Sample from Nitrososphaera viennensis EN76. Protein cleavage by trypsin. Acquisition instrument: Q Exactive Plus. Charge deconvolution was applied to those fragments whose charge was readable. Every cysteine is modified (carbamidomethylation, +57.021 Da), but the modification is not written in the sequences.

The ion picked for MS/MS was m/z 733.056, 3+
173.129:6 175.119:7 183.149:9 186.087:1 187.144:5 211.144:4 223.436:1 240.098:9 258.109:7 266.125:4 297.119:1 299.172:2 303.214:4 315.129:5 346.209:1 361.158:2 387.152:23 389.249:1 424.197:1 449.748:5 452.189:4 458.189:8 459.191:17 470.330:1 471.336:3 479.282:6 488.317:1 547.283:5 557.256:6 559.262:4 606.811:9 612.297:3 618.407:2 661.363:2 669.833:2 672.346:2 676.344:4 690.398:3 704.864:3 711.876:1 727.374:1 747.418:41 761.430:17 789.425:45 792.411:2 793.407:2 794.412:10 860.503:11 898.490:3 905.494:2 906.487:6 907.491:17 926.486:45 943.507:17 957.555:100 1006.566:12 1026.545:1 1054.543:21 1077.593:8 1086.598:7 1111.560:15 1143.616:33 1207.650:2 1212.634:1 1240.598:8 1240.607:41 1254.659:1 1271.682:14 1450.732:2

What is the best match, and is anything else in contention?
TVRDFGIHQGEPIGAMVTLR
Confidence: high, 99%

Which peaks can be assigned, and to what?
173.129 (a2), 175.119 (y1), 183.149 (internal PI-CO), 186.087 (internal QG), 211.144 (internal PI), 266.125 (internal HQ), 297.119 (internal QGE-H2O), 315.129 (internal QGE), 389.249 (y3), 452.189 (internal HQGE), 479.282 (y9++), 488.317 (y4), 547.283 (b10-H2O++), 612.297 (b11-NH3++), 676.344 (b6), 690.398 (y6), 704.864 (y13++), 727.374 (precursor-NH3+++), 747.418 (y7), 761.430 (a7), 789.425 (b7), 860.503 (y8), 898.490 (a8), 926.486 (b8), 957.555 (y9), 1026.545 (a9), 1054.543 (b9), 1086.598 (y10), 1111.560 (b10), 1143.616 (y11), 1240.607 (b11), 1254.659 (y12-NH3), 1271.682 (y12), 1450.732 (b13)

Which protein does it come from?
Large ribosomal subunit protein uL5 (rpl5p, A0A060HM94), residues 49 to 68.

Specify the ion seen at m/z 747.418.
The identity of the m/z 747.418 peak is y7: the last 7 residues (GAMVTLR), charge 1+.

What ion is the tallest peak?
m/z 957.555 corresponds to y9, i.e. the last 9 residues (PIGAMVTLR), charge 1+.

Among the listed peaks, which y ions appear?
y1, y3, y4, y6, y7, y8, y9, y10, y11, y12 and y13.